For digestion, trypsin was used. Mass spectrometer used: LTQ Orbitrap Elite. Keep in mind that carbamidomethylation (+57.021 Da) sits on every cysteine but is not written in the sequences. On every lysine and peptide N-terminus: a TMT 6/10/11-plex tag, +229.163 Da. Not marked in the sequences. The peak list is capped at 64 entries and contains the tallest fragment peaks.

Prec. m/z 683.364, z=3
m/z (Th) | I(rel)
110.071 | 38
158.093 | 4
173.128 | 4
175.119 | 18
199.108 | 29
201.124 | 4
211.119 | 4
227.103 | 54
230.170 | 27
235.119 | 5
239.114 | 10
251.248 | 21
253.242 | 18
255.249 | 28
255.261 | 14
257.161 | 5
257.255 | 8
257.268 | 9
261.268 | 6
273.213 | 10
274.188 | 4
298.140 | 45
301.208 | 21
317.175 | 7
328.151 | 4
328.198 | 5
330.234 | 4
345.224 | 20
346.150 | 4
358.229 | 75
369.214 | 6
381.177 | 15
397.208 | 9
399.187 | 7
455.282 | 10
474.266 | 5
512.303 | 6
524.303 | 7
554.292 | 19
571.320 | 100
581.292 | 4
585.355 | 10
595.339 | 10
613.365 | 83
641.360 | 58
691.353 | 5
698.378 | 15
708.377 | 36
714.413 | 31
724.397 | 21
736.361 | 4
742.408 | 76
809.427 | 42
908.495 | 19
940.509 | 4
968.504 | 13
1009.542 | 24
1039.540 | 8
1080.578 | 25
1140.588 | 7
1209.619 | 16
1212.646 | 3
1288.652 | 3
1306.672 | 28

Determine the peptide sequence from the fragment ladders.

Precursor m/z = 683.364, charge = 3+, neutral mass = 2047.070 Da.

For the y series, read from the C-terminus and start from water plus a proton (19.018):
y1 175.119: +156.101 = R
y2 274.188: +99.069 = V
y3 345.224: +71.036 = A
y4 474.266: +129.042 = E
y5 571.320: +97.054 = P
y6 708.377: +137.057 = H
y7 809.427: +101.050 = T
y8 908.495: +99.068 = V
y9 1009.542: +101.047 = T
y10 1080.578: +71.036 = A
y11 1209.619: +129.041 = E
y12 1306.672: +97.053 = P
Whole peptide (MH+) minus the last y ion: 741.41 = a stretch of undetermined residues

b ladder, starting at 1.007 for a proton, read from the N-terminus:
b1 301.208: +300.201 = A with the terminal +229.16
b2 358.229: +57.021 = G
b3 455.282: +97.053 = P
b4 641.360: +186.078 = W
b5 742.408: +101.048 = T
b7 968.504: +226.096 = a gap that may be E + P (this step gives no order)
b8 1039.540: +71.036 = A
b9 1140.588: +101.048 = T

Spectrum assigned to AGPWTPEATVTHPEAVR (calc. 2047.069 Da).

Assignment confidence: 0.99
Ion assignments:
H immonium: 110.071
y1-NH3: 158.093
internal TV-CO: 173.128
y1: 175.119
internal TP: 199.108
internal TV: 201.124
internal TH-CO: 211.119
internal PE: 227.103
whole tag: 230.170
internal HP: 235.119
internal TH: 239.114
y2-NH3: 257.161
a1: 273.213
y2: 274.188
internal PEA: 298.140
b1: 301.208
internal TPE: 328.151
y3-NH3: 328.198
a2: 330.234
y3: 345.224
b2: 358.229
internal PEAV: 397.208
internal TPEA: 399.187
b3: 455.282
y4: 474.266
y5-NH3: 554.292
y5: 571.320
a4: 613.365
b4: 641.360
y6-NH3: 691.353
y6: 708.377
a5: 714.413
b5-H2O: 724.397
b5: 742.408
y7: 809.427
y8: 908.495
a7: 940.509
b7: 968.504
y9: 1009.542
b8: 1039.540
y10: 1080.578
b9: 1140.588
y11: 1209.619
y12: 1306.672